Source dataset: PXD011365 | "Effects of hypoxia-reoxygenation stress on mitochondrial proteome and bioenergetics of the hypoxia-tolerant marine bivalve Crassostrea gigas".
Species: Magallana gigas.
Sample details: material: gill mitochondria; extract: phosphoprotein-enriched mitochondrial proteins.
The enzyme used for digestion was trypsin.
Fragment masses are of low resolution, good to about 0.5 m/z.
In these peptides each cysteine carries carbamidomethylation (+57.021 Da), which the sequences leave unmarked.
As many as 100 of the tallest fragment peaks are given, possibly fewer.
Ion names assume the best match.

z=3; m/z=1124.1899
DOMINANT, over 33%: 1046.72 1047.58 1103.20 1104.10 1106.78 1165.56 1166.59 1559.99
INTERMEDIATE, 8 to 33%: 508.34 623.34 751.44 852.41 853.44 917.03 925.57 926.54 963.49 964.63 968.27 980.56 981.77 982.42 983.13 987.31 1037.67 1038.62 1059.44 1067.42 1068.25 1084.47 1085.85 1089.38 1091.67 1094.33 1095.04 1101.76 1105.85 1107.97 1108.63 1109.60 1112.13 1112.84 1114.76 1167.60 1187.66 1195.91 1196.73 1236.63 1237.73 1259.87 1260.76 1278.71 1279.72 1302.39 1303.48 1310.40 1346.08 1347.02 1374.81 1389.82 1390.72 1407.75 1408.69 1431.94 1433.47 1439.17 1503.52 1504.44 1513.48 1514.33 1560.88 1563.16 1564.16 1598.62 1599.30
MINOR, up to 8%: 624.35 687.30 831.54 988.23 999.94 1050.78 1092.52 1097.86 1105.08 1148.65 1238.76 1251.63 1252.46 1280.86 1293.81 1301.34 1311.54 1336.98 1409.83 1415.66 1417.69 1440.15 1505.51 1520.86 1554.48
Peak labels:
508.34 → y_4
623.34 → y_5
751.44 → y_6
852.41 → y_7
853.44 → y_7 13C
925.57 → b_15(2+)
963.49 → y_8-17
980.56 → y_8
1037.67 → b_17-18(2+)
1046.72 → b_17(2+)
1068.25 → y_18(2+)
1103.20 → b_18(2+)
1148.65 → y_10-18
1236.63 → b_10
1237.73 → b_10 13C
1293.81 → y_22-18(2+)
1346.08 → y_23(2+)
1374.81 → b_23(2+)
1390.72 → y_12-18
1408.69 → y_12
1409.83 → y_12 13C
1439.17 → y_24(2+)
1559.99 → y_26(2+)
1563.16 → b_26(2+)
1598.62 → b_27(2+)
Best hit: NHLEWSPTRDPEEEELELGQ[Deamidated]QTQDYVAR (65%); or NHLEWSPTRDPEEEELELGQQ[Deamidated]TQDYVAR (5%)
Observed mass: 3369.548 Da